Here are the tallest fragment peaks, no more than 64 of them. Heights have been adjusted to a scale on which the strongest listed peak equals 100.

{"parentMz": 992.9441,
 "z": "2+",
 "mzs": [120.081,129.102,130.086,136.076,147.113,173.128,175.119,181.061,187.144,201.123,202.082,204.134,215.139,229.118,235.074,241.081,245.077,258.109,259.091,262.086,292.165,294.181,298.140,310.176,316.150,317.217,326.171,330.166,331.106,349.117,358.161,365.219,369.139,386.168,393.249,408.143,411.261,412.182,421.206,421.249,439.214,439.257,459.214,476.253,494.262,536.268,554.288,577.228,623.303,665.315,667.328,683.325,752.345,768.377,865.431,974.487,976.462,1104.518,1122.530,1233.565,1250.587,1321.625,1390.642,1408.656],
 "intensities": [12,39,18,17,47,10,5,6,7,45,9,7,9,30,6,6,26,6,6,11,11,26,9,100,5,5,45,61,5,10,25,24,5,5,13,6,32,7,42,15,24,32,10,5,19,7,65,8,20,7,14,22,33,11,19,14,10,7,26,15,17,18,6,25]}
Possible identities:
#1 DLSNM[Oxidation]SAQEQIEEEAFK 0.99
PTMs: oxidation on M5 | Molecular formula: C82H129N21O34S | Bonds covered: 13 of 16 | Stretches of unproven order: D1-L2, N4-M5, E9-Q10
Fragment ions: {"F immonium": 120.081, "y1-H2O": 129.102, "y1-NH3": 130.086, "y1": 147.113, "a2": 201.123, "b2": 229.118, "y2": 294.181, "b3-H2O": 298.140, "b3": 316.150, "SNM[Oxidation]-H2O internal": 331.106, "SNM[Oxidation] internal": 349.117, "y3": 365.219, "QEQ internal": 386.168, "b4-H2O": 412.182, "y4-H2O": 476.253, "y4": 494.262, "b5": 577.228, "y5": 623.303, "y6": 752.345, "y7": 865.431, "y8-NH3": 976.462, "y9-H2O": 1104.518, "y9": 1122.530, "y10": 1250.587, "y11": 1321.625, "y12-H2O": 1390.642, "y12": 1408.656}

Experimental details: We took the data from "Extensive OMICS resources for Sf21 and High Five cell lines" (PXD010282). Organisms in this study: Spodoptera frugiperda and Trichoplusia ni. The sample: strain: Sf21; material: cells; extract: tryptic peptides, high pH reversed-phase prefractionated; method: MaxQuant Andromeda peak list, HCD FTMS. The sample was digested using trypsin. The software merged each recognised isotope cluster into one peak at charge 1.